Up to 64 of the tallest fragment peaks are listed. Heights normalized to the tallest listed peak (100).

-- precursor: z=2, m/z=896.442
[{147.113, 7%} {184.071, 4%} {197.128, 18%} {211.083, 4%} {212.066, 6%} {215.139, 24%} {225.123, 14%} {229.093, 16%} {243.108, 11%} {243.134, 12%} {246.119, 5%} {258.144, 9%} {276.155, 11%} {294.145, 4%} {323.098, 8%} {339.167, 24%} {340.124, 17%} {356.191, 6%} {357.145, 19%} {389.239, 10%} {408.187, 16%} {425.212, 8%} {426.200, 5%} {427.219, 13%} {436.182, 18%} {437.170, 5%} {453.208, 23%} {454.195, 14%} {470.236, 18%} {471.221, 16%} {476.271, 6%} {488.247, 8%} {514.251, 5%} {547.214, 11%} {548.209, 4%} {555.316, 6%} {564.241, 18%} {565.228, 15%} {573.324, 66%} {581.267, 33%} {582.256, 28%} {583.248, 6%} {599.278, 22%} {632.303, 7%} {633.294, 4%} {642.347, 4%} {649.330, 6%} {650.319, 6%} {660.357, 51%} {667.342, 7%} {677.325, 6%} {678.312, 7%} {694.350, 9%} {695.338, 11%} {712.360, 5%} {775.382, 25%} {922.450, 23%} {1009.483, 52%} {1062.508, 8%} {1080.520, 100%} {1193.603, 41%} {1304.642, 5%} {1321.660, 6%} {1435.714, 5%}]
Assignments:
1080.520: y10
573.324: y5
1009.483: y9
660.357: y6
1193.603: y11
581.267: b5-H2O
582.256: b5-NH3
775.382: y7
339.167: b3-H2O
215.139: a2
922.450: y8
453.208: b4-H2O
599.278: b5
357.145: internal-NNQ
470.236: internal-LNNQ
229.093: internal-NN
471.221: b4
454.195: b4-NH3
225.123: b2-H2O
427.219: internal-PSLE
243.134: b2
243.108: internal-NQ
695.338: b6-NH3
276.155: y2
389.239: y3
258.144: y2-H2O
694.350: b6-H2O
1062.508: y10-H2O
147.113: y1
555.316: y5-H2O
1321.660: y12
476.271: y4
356.191: internal-NQI
1304.642: y12-NH3
437.170: internal-SFDS
1435.714: y13
712.360: b6
642.347: y6-H2O
Candidate: ELNNQIASFDSPSLEK
Match probability: 0.99
Chemical formula: C77H122N20O29
Matched intensity: 77%
Backbone bonds with an ion: 14 of 15
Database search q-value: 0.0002
Neutral mass: 1790.869 Da
Order not shown by the fragments: E1-L2

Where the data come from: Conditions of this sample: run type: standard; material: synthetic tryptic peptide pool. Instrument: Orbitrap Fusion ETD, HCD. The sample consists of synthetic peptides.